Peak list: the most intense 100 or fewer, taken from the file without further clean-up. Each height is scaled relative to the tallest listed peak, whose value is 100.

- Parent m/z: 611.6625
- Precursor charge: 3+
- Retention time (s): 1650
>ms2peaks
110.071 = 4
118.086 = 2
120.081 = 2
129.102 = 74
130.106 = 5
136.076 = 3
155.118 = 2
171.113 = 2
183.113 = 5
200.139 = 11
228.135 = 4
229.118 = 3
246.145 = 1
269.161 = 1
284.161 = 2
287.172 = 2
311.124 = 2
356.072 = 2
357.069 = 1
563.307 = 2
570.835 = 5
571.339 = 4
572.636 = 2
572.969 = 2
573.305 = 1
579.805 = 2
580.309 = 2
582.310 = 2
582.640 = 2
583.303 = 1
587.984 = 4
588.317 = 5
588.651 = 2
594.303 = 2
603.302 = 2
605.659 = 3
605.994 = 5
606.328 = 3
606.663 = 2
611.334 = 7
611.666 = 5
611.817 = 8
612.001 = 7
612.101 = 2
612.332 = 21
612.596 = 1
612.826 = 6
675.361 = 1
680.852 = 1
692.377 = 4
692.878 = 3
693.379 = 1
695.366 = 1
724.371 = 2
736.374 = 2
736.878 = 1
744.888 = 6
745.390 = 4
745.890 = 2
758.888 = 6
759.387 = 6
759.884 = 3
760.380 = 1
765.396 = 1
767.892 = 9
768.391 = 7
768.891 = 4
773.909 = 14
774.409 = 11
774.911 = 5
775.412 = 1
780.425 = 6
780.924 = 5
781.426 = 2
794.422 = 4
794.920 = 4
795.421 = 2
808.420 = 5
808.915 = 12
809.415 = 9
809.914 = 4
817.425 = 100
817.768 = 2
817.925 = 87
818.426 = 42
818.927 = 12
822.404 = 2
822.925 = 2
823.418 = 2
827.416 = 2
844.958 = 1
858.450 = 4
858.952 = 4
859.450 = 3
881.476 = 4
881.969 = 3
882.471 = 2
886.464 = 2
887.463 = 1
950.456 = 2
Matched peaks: 118.086 (y1), 246.145 (y2), 570.835 (y9^2), 692.377 (y11^2), 773.909 (y12^2), 817.425 (y13^2), 881.476 (y14^2), 587.984 (y14^3), 200.139 (b2), 287.172 (b3), 744.888 (b12^2), 794.422 (b13^2), 858.450 (b14^2), 228.135 (y2-18), 229.118 (y2-17), 765.396 (y12-17^2), 808.420 (y13-18^2), 808.915 (y13-17^2), 183.113 (b2-17), 269.161 (b3-18), 736.374 (b12-17^2), 605.659 (prec-18^3), 605.994 (prec-17^3), 611.666 (prec^3), 136.076 (immonium Y), 571.339 (y9^2+i), 588.317 (y14^3+i), 588.651 (y14^3+2i), 606.328 (prec-17^3+i), 606.663 (prec-17^3+2i), 612.001 (prec^3+i), 692.878 (y11^2+i), 693.379 (y11^2+2i), 736.878 (b12-17^2+i), 745.390 (b12^2+i), 745.890 (b12^2+2i), 774.409 (y12^2+i), 774.911 (y12^2+2i), 775.412 (y12^2+3i), 794.920 (b13^2+i), 795.421 (b13^2+2i), 809.415 (y13-17^2+i), 809.914 (y13-17^2+2i), 817.925 (y13^2+i), 818.426 (y13^2+2i), 818.927 (y13^2+3i), 858.952 (b14^2+i), 859.450 (b14^2+2i)
Assignment: AKSYNEQRIRQNVQV (high)
PTMs: none | Molecular formula: C77H129N27O25 | Monoisotopic mass: 1831.9653 Da | Intensity explained: 65% | Cleavages seen: 8 of 14 | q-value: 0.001 | Precursor neutral mass: 1831.966 Da | Residues whose order the peaks leave open: N5-E6, Q7-N12

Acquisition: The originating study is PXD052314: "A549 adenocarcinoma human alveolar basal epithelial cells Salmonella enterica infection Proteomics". Species listed for the study: Escherichia coli and Homo sapiens. Experimental condition: strain: A549; material: cells. Digestion: none; peptides measured without protease treatment. Fragmentation: HCD; instrument: Orbitrap Exploris 480.